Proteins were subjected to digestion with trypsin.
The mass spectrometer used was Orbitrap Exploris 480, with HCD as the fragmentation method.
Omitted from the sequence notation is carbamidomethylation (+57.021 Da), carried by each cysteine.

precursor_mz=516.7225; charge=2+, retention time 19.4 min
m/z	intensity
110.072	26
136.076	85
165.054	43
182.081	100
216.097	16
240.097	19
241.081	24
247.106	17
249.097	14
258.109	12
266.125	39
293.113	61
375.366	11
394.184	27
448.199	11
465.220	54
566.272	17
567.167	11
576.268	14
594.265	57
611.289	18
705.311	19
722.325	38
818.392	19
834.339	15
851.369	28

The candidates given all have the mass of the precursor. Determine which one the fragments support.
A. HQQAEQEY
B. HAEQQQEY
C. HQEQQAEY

Answer: A
b and y ions matched in the spectrum: 7 for A, 4 for B and 4 for C.

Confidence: 0.99
Ion assignments:
y1 182.081
b2 266.125
b3 394.184
b4 465.220
b5 594.265
b6 722.325
b7 851.369
y2-H2O 293.113
b2-NH3 249.097
b4-NH3 448.199
b7-NH3 834.339
a5 566.272
internal-EQ-H2O 240.097
internal-EQ 258.109
immonium H 110.072
immonium Y 136.076